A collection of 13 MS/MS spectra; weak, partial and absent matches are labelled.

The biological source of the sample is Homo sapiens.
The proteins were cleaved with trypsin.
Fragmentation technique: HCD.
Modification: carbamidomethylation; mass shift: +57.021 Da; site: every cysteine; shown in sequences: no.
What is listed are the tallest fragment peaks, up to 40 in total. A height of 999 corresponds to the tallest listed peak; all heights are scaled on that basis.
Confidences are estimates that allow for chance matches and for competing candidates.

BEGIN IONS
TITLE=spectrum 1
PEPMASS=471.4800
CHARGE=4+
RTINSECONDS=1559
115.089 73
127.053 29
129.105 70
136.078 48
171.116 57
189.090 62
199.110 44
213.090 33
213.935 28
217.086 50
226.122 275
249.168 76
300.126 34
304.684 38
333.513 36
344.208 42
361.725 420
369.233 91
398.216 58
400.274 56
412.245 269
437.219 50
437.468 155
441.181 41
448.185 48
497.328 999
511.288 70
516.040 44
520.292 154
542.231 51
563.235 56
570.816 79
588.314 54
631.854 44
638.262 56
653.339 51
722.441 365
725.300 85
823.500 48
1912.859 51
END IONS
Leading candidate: TPGNGDGGSTSETPQPPRK
Conf.: probable
Mods: none
Formula: C76H123N25O31
Calculated mass: 1881.8817 Da
Precursor mass error: +4.9 ppm
Source protein: Mortality factor 4-like protein 1 (MORF4L1, Q9UBU8)
Taxon: Homo sapiens
Assignments: 129.105 = y(1)-H2O, 171.116 = a(2), 189.090 = int(ST), 199.110 = b(2), 217.086 = int(SE), 226.122 = int(PQ), 249.168 = y(4)^2+, 304.684 = y(5)-NH3^2+, 361.725 = y(6)^2+, 400.274 = y(3), 412.245 = y(7)^2+, 441.181 = int(PGNGD), 497.328 = y(4), 511.288 = y(9)-H2O^2+, 520.292 = y(9)^2+, 542.231 = b(6), 570.816 = y(10)^2+, 638.262 = b(8)-H2O, 722.441 = y(6), 725.300 = b(9)-H2O, 823.500 = y(7)

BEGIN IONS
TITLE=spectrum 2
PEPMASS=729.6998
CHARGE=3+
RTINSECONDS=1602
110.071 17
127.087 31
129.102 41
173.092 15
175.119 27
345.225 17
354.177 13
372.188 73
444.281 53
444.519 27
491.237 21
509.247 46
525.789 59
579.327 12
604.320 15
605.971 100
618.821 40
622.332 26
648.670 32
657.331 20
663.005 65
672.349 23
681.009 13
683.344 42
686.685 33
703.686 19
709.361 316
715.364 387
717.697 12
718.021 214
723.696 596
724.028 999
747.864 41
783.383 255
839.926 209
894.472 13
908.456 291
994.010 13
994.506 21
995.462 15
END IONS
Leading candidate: [+43.0058]-EAKHIAEEADRKYEEVAR
Conf.: secure
Mods: carbamylation on the N-terminus
Formula: C92H147N29O33
Calculated mass: 2186.0716 Da
Precursor mass error: +2.7 ppm
Assignments: 110.071 = H immonium, 175.119 = y(1), 345.225 = y(3), 354.177 = b(3)-H2O, 372.188 = b(3), 491.237 = b(4)-H2O, 509.247 = b(4), 525.789 = y(8)^2+, 604.320 = b(5)-H2O, 605.971 = y(15)^3+, 618.821 = y(10)^2+, 622.332 = b(5), 648.670 = y(16)^3+, 672.349 = y(17)^3+, 683.344 = y(11)^2+, 723.696 = parent-H2O^3+, 724.028 = parent-NH3^3+, 747.864 = y(12)^2+, 783.383 = y(13)^2+, 839.926 = y(14)^2+, 894.472 = y(7), 908.456 = y(15)^2+

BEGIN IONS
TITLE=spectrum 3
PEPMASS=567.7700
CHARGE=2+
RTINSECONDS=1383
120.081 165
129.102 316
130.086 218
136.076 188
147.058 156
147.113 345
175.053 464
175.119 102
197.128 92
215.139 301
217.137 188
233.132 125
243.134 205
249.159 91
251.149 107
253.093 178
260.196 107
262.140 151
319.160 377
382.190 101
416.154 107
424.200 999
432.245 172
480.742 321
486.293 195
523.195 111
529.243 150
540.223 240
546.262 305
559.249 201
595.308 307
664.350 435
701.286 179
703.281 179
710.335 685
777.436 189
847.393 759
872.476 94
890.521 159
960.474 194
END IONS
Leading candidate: [+43.0058]-MLHDYIGDK
Conf.: probable
Mods: carbamylation on the N-terminus
Formula: C49H75N13O16S
Calculated mass: 1133.5175 Da
Precursor mass error: +7.0 ppm
Assignments: 129.102 = y(1)-H2O, 130.086 = y(1)-NH3, 136.076 = Y immonium, 147.058 = a(1), 147.113 = y(1), 175.053 = b(1), 251.149 = int(LH), 253.093 = int(HD), 262.140 = y(2), 319.160 = y(3), 416.154 = int(HDY), 424.200 = y(7)^2+, 432.245 = y(4), 480.742 = y(8)^2+, 529.243 = int(LHDY), 540.223 = b(4), 559.249 = parent-NH3^2+, 595.308 = y(5), 703.281 = b(5), 710.335 = y(6), 847.393 = y(7), 960.474 = y(8)

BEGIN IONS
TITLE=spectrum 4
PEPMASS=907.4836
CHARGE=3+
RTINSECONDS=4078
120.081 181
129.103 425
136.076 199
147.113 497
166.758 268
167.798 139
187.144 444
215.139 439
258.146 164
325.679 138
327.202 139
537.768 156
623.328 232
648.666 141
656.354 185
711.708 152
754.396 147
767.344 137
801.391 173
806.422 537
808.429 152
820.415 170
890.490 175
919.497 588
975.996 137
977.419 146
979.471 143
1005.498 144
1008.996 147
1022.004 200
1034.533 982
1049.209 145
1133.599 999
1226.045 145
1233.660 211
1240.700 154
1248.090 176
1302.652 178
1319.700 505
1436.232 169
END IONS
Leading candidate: [+43.0058]-LTGMAFRVPTANVSVVDLTCRLEK
Conf.: probable
Mods: carbamylation on the N-terminus
Formula: C117H198N34O36S2
Calculated mass: 2719.4149 Da
Precursor mass error: +5.2 ppm
Source protein: Glyceraldehyde-3-phosphate dehydrogenase (GAPDH, P04406)
Taxon: Homo sapiens
Assignments: 120.081 = F immonium, 129.103 = a(1), 147.113 = y(1), 187.144 = int(LT-CO), 215.139 = int(LT), 258.146 = b(2), 806.422 = y(6), 820.415 = b(7), 1034.533 = y(8), 1133.599 = y(9), 1302.652 = b(12), 1319.700 = y(11)

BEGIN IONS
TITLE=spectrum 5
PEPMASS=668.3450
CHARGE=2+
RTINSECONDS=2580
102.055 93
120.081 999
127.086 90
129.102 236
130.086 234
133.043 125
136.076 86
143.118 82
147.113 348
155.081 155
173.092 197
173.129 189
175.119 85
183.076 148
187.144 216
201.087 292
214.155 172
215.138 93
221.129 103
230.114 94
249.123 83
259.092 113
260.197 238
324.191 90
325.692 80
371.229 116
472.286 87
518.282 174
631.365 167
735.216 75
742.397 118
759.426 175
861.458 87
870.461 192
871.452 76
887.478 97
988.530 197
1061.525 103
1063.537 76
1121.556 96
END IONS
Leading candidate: Q[+0.9840]AFTQQIEELK
Conf.: secure
Mods: deamidation on Q1
Formula: C59H94N14O21
Calculated mass: 1334.6718 Da
Precursor mass error: +2.7 ppm
Assignments: 102.055 = a(1), 120.081 = F immonium, 129.102 = y(1)-H2O, 130.086 = y(1)-NH3, 147.113 = y(1), 173.092 = a(2), 183.076 = b(2)-H2O, 201.087 = b(2), 221.129 = int(FT-CO), 230.114 = int(TQ), 249.123 = int(FT), 259.092 = int(EE), 260.197 = y(2), 371.229 = y(3)-H2O, 518.282 = y(4), 631.365 = y(5), 742.397 = y(6)-NH3, 759.426 = y(6), 870.461 = y(7)-NH3, 887.478 = y(7), 988.530 = y(8)

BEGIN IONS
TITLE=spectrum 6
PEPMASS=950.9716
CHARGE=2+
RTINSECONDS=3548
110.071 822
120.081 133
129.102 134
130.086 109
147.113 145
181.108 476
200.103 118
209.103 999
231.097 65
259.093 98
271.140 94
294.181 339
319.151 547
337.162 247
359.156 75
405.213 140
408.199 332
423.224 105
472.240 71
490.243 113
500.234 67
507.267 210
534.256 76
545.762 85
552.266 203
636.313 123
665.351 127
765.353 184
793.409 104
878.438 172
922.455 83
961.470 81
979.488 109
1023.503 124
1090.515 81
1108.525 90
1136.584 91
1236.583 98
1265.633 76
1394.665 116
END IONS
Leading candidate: HAQAVEELTEQLEQ[+0.9840]FK
Conf.: secure
Mods: deamidation on Q14
Formula: C83H129N21O30
Calculated mass: 1899.9214 Da
Precursor mass error: +3.8 ppm
Source protein: Myosin-11 (MYH11, P35749)
Taxon: Homo sapiens
Assignments: 110.071 = H immonium, 120.081 = F immonium, 129.102 = y(1)-H2O, 130.086 = y(1)-NH3, 147.113 = y(1), 181.108 = a(2), 200.103 = int(AQ), 209.103 = b(2), 231.097 = int(TE), 259.093 = int(EE), 271.140 = int(AQA), 294.181 = y(2), 319.151 = b(3)-H2O, 337.162 = b(3), 359.156 = int(TEQ), 405.213 = y(3)-H2O, 408.199 = b(4), 423.224 = y(3), 472.240 = int(LTEQ), 490.243 = b(9)^2+, 500.234 = int(EQLE), 507.267 = b(5), 534.256 = y(4)-H2O, 545.762 = b(10)-H2O^2+, 552.266 = y(4), 636.313 = b(6), 665.351 = y(5), 765.353 = b(7), 793.409 = y(6), 878.438 = b(8), 922.455 = y(7), 961.470 = b(9)-H2O, 979.488 = b(9), 1023.503 = y(8), 1090.515 = b(10)-H2O, 1108.525 = b(10), 1136.584 = y(9), 1236.583 = b(11), 1265.633 = y(10), 1394.665 = y(11)

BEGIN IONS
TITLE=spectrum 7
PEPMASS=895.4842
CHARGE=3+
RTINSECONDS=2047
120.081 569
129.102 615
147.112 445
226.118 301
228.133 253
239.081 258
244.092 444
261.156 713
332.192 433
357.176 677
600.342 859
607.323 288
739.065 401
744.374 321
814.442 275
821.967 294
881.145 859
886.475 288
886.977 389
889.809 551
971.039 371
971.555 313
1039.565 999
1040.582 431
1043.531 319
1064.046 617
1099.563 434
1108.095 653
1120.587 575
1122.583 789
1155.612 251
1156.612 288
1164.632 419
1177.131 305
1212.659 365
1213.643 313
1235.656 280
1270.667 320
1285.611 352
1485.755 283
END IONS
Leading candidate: [+43.0058]-AEIIHHLADLLTDQRDEILLANK
Conf.: secure
Mods: carbamylation on the N-terminus
Formula: C117H194N34O38
Calculated mass: 2683.4293 Da
Precursor mass error: +0.5 ppm
Source protein: Delta-1-pyrroline-5-carboxylate synthase (ALDH18A1, P54886)
Taxon: Homo sapiens
Assignments: 129.102 = y(1)-H2O, 147.112 = y(1), 244.092 = b(2), 261.156 = y(2), 332.192 = y(3), 357.176 = b(3), 600.342 = y(10)^2+, 607.323 = b(5), 744.374 = b(6), 889.809 = parent-NH3^3+, 971.039 = y(17)^2+, 1039.565 = y(18)^2+, 1043.531 = b(9), 1064.046 = b(18)^2+, 1108.095 = y(19)^2+, 1120.587 = b(19)^2+, 1156.612 = b(10), 1164.632 = y(20)^2+, 1177.131 = b(20)^2+, 1212.659 = b(21)^2+, 1485.755 = b(13)

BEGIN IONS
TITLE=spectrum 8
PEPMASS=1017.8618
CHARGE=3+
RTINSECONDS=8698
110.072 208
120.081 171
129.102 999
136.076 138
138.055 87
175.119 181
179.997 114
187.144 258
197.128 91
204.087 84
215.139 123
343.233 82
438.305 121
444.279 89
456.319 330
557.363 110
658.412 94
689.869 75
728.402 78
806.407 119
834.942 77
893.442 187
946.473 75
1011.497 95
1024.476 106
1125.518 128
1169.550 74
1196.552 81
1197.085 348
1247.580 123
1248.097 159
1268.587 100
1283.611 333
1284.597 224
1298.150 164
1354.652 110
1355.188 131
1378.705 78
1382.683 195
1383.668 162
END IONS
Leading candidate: TLKLTTPTYGDLNHLVSATMSGVTTCLR picked at isotope +1
Conf.: probable
Mods: only the fixed ones
Formula: C131H220N36O43S2
Calculated mass: 3049.5576 Da
Assignments: 110.072 = H immonium, 136.076 = Y immonium, 175.119 = y(1), 187.144 = a(2), 197.128 = b(2)-H2O, 215.139 = b(2), 343.233 = b(3), 438.305 = b(4)-H2O, 444.279 = int(KLTT), 456.319 = b(4), 557.363 = b(5), 658.412 = b(6), 806.407 = y(7), 834.942 = b(15)^2+, 893.442 = y(8), 1024.476 = y(9), 1125.518 = y(10), 1197.085 = y(22)^2+, 1283.611 = y(12), 1298.150 = y(24)^2+, 1354.652 = y(25)^2+, 1382.683 = y(13)

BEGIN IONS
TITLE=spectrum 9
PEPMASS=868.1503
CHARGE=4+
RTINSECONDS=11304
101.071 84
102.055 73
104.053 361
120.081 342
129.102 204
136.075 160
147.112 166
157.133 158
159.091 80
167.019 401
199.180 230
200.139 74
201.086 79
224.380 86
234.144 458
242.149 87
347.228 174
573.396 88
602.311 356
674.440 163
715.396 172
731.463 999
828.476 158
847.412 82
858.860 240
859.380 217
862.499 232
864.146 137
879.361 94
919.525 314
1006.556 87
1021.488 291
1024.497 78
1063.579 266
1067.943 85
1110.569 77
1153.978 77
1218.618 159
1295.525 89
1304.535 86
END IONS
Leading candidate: [+42.0106]-ECENCDCLQGFQLTHSLGGGTGSGMGTLLISK
Conf.: probable
Mods: acetylation on the N-terminus
Formula: C142H229N41O52S4
Calculated mass: 3468.5418 Da
Precursor mass error: +8.7 ppm
Source protein: Tubulin beta-3 chain (TUBB3, Q13509)
Taxon: Homo sapiens
Assignments: 101.071 = Q immonium, 102.055 = E immonium, 104.053 = M immonium, 120.081 = F immonium, 129.102 = y(1)-H2O, 147.112 = y(1), 234.144 = y(2), 242.149 = int(LQ), 347.228 = y(3), 573.396 = y(5), 674.440 = y(6), 731.463 = y(7), 862.499 = y(8), 919.525 = y(9), 1006.556 = y(10), 1063.579 = y(11), 1295.525 = b(24)-H2O^2+, 1304.535 = b(24)^2+

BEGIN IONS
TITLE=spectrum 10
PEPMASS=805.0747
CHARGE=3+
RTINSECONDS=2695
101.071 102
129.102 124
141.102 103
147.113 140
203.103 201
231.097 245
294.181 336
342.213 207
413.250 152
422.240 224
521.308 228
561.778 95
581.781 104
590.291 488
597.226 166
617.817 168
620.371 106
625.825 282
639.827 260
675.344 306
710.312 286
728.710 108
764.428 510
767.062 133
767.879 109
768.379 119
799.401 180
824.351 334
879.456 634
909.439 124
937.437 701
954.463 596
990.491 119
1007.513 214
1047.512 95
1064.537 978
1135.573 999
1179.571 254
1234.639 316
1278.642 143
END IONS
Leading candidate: TENNDHINLKVAGQDGSVVQFK
Conf.: uncertain
Could also be: TENNN[+0.9840]HINLKVAGQDGSVVQFK (outside chance); TENN[+0.9840]NHINLKVAGQDGSVVQFK (outside chance); TEN[+0.9840]NNHINLKVAGQDGSVVQFK (outside chance)
Assignments for the first candidate: 101.071 = Q immonium, 129.102 = y(1)-H2O, 147.113 = y(1), 203.103 = a(2), 231.097 = b(2), 294.181 = y(2), 422.240 = y(3), 521.308 = y(4), 581.781 = b(10)-NH3^2+, 590.291 = b(10)^2+, 620.371 = y(5), 639.827 = b(11)^2+, 675.344 = b(12)^2+, 764.428 = y(7), 767.879 = b(14)^2+, 768.379 = b(14)^2+ isotope, 799.401 = parent-NH3^3+, 824.351 = b(7), 879.456 = y(8), 990.491 = y(9)-NH3, 1007.513 = y(9), 1047.512 = y(10)-NH3, 1064.537 = y(10), 1135.573 = y(11), 1179.571 = b(10), 1234.639 = y(12), 1278.642 = b(11)

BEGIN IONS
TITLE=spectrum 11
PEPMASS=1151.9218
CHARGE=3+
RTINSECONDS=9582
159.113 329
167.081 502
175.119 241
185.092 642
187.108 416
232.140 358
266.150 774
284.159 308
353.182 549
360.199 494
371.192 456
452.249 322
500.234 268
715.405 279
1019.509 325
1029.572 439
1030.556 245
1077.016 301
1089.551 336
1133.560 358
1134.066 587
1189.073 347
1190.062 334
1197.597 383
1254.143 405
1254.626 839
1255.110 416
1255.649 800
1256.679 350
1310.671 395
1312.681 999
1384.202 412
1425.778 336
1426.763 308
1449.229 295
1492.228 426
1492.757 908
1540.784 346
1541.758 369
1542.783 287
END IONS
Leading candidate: VSPSVSEFLLQLDSCHLDLGPEGGTVELIQGR picked at isotope +1
Conf.: probable
Mods: only the fixed ones
Formula: C150H242N40O51S
Calculated mass: 3451.7293 Da
Source protein: Endoglin (ENG, P17813)
Taxon: Homo sapiens
Assignments: 159.113 = a(2), 167.081 = int(SP-H2O), 175.119 = y(1), 185.092 = int(SP), 187.108 = b(2), 232.140 = y(2), 266.150 = b(3)-H2O, 284.159 = b(3), 353.182 = b(4)-H2O, 360.199 = y(3), 371.192 = b(4), 452.249 = b(5)-H2O, 500.234 = int(PSVSE), 715.405 = y(6), 1019.509 = y(19)^2+, 1029.572 = y(10), 1077.016 = y(20)^2+, 1089.551 = y(30)^3+, 1133.560 = y(21)^2+, 1134.066 = y(21)^2+ isotope, 1189.073 = y(22)-NH3^2+, 1197.597 = y(22)^2+, 1254.143 = y(23)^2+, 1255.649 = y(12), 1310.671 = y(24)^2+, 1312.681 = y(13), 1384.202 = y(25)^2+, 1425.778 = y(14), 1492.228 = y(27)^2+, 1540.784 = y(15), 1541.758 = y(28)^2+

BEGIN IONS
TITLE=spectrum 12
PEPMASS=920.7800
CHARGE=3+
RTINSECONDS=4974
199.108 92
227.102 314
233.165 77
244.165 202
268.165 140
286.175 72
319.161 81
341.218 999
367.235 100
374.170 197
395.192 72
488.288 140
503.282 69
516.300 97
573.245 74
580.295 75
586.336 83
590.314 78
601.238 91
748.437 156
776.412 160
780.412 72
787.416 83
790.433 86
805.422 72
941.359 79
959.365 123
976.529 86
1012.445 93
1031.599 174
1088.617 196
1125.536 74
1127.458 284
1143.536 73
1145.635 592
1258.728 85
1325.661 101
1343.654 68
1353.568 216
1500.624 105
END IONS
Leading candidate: [+42.0106]-YGPPCPSCPAPEFLGGPSVFLFPPK
Conf.: probable
Mods: acetylation on the N-terminus
Formula: C131H186N28O34S2
Calculated mass: 2759.3128 Da
Precursor mass error: +2.0 ppm
Source protein: Immunoglobulin heavy constant gamma 4 (IGHG4, P01861)
Taxon: Homo sapiens
Assignments: 199.108 = int(PE-CO), 227.102 = int(PE), 244.165 = y(2), 341.218 = y(3), 374.170 = int(PEF), 395.192 = int(PAPE), 488.288 = y(4), 516.300 = y(9)^2+, 748.437 = y(6), 1031.599 = y(9), 1088.617 = y(10), 1145.635 = y(11), 1258.728 = y(12)

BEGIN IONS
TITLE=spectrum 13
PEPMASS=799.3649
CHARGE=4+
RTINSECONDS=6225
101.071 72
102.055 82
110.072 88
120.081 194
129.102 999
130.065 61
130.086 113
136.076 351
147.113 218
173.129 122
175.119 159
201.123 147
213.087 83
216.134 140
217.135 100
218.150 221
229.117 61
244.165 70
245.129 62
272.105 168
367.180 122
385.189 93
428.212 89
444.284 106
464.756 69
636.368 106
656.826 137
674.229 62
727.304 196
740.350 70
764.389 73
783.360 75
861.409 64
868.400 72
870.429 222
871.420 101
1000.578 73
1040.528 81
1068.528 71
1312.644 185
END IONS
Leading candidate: CKLEEMGFKDTDPDSKPFSLQETYEAK picked at isotope +1
Conf.: probable
Mods: only the fixed ones
Formula: C139H213N33O49S2
Calculated mass: 3192.4631 Da
Assignments: 101.071 = Q immonium, 102.055 = E immonium, 120.081 = F immonium, 129.102 = y(1)-H2O, 130.086 = y(1)-NH3, 136.076 = Y immonium, 147.113 = y(1), 201.123 = y(2)-NH3, 213.087 = int(DP), 216.134 = int(SK), 217.135 = int(PF-CO), 218.150 = y(2), 245.129 = int(PF), 272.105 = b(2)-NH3, 385.189 = b(3)-NH3, 428.212 = int(PDSK), 656.826 = y(11)^2+, 740.350 = y(6), 764.389 = y(13)^2+, 868.400 = y(7), 870.429 = y(15)^2+, 1068.528 = y(9), 1312.644 = y(11)